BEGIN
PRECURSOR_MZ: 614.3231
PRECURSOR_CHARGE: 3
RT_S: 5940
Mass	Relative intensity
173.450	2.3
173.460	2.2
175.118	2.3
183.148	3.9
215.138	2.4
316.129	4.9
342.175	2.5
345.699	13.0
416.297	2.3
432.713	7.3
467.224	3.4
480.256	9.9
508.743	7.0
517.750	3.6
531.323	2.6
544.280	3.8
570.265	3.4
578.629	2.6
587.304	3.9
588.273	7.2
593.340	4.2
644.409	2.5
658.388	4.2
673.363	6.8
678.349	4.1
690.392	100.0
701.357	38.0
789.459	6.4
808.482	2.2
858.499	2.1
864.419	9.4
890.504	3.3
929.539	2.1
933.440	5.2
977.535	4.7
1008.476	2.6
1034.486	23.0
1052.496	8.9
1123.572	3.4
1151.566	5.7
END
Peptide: RQDTSIYSTVPISFAR (confidence 99%)
Formula: C81H129N23O26
Error: -0.2 ppm
Backbone bonds with an ion: 9 of 15
Residues the ladder does not order: R1-S5, S13-A15
Peak annotations: y1 175.118; b6-H2O(2+) 342.175; y6(2+) 345.699; b7(2+) 432.713; b8-H2O(2+) 467.224; y4 480.256; b9-H2O(2+) 517.750; b5-H2O 570.265; b5 588.273; y5 593.340; y6-NH3 673.363; y6 690.392; b6 701.357; y7 789.459; b7 864.419; y8 890.504; b8-H2O 933.440; y9 977.535; b9-H2O 1034.486; b9 1052.496; y10-NH3 1123.572; b10 1151.566

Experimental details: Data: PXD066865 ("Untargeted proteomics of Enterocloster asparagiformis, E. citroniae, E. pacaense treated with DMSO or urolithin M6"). Proteins were digested with trypsin. Measured on Orbitrap Fusion.